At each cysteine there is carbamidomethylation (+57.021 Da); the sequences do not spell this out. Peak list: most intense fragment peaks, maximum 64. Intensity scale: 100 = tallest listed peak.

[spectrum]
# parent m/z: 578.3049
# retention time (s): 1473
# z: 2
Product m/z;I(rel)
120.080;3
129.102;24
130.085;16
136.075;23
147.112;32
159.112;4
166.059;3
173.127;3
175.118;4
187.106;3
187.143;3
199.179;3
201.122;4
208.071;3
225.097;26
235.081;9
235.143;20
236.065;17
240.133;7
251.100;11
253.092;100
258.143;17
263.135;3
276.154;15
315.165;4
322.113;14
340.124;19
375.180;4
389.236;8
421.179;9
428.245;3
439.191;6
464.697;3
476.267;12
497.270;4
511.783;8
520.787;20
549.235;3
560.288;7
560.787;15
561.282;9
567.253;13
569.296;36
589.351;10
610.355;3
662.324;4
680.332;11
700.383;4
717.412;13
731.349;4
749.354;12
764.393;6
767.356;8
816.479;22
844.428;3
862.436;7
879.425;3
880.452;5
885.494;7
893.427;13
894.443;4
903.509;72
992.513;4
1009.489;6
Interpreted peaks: {"147.112": "y1 +K", "276.154": "y2 +E", "389.236": "y3 +L", "476.267": "y4 +S", "589.351": "y5 +L", "717.412": "y6 +Q", "816.479": "y7 +V", "903.509": "y8 +S", "520.787": "y9^2 +H", "253.092": "b2 +DH", "340.124": "b3 +S", "439.191": "b4 +V", "567.253": "b5 +Q", "680.332": "b6 +L", "880.452": "b8 +SL", "1009.489": "b9 +E", "129.102": "y1-H2O", "130.085": "y1-NH3", "258.143": "y2-H2O", "700.383": "y6-NH3", "885.494": "y8-H2O", "511.783": "y9-H2O^2", "235.081": "b2-H2O", "322.113": "b3-H2O", "421.179": "b4-H2O", "549.235": "b5-H2O", "662.324": "b6-H2O", "749.354": "b7-H2O", "375.180": "b7-H2O^2", "862.436": "b8-H2O", "225.097": "a2", "569.296": "p-H2O^2", "159.112": "int. SV-CO", "173.127": "int. LS-CO", "187.106": "int. SV", "201.122": "int. LS", "315.165": "int. SVQ", "428.245": "int. SVQL"}
Best match: DHSVQLSLEK
Estimated confidence: confident
Mods: none
Chemical formula: C49H82N14O18
Explained intensity: 76%
Backbone bonds with an ion: 9 of 9
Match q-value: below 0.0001
Organism: Caenorhabditis elegans
Neutral mass: 1154.595 Da
Residues the ladder does not order: none

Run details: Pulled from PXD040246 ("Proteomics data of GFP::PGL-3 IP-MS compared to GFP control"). The biological source of the sample is Caenorhabditis elegans. Proteolysis was carried out with trypsin. Mass spectrometer: Orbitrap Exploris 480. Fragmentation method: HCD.